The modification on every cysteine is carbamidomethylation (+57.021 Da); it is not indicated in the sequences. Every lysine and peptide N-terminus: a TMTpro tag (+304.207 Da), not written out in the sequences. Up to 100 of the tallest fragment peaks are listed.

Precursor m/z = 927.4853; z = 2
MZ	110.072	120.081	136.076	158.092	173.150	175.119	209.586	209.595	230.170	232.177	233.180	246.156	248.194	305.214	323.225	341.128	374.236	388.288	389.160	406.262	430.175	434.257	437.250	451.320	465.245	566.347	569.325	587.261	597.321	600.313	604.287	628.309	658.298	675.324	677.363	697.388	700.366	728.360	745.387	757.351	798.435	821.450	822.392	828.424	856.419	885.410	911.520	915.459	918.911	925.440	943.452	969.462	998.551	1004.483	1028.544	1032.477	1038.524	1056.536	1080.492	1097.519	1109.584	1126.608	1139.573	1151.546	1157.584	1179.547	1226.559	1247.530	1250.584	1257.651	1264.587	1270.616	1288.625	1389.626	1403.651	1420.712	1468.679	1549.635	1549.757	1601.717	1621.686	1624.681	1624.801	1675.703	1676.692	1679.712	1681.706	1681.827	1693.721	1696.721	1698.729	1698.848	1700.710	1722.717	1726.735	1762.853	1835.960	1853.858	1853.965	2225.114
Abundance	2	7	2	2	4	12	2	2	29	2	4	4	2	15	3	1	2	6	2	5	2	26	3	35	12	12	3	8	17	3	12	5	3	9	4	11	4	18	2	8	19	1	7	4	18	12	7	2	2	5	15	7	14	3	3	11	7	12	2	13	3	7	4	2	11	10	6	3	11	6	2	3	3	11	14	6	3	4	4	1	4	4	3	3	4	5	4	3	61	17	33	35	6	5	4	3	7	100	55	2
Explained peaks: 451.320 is y1, 566.347 is y2, 697.388 is y3, 798.435 is y4, 911.520 is y5, 998.551 is y6, 1126.608 is y7, 1257.651 is y8, 1420.712 is y9, 434.257 is b1, 597.321 is b2, 728.360 is b3, 856.419 is b4, 943.452 is b5, 1056.536 is b6, 1157.584 is b7, 1288.625 is b8, 1403.651 is b9, 1109.584 is y7-NH3, 925.440 is b5-H2O, 1038.524 is b6-H2O, 1139.573 is b7-H2O, 1270.616 is b8-H2O, 406.262 is a1, 569.325 is a2, 700.366 is a3, 828.424 is a4, 915.459 is a5, 1028.544 is a6, 1853.965 is prec, 136.076 is imm Y, 305.214 is tag ion
Proposed peptides:
1. EYMQSLTMDK 0.99
Molecular formula: C68[13C]14H134N14[15N]4O25S2
Precursor mass error: +0.0 ppm
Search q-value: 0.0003
Source protein: Alpha-aminoadipic semialdehyde synthase, mitochondrial (AASS, A0A9F3QRM8)
Protein positions: 471-480
Precursor neutral mass: 1852.956 Da

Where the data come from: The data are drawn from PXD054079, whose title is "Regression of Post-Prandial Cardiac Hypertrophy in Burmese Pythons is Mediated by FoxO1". Sample from Python bivittatus. Experimental condition: material: heart ventricle tissue; mixed: pooled feeding timepoints (TMT multiplex). Proteolytic enzyme: trypsin. MS/MS acquired on Q Exactive HF-X. Where isotope peaks gave a fragment's charge, it was converted to its singly charged m/z.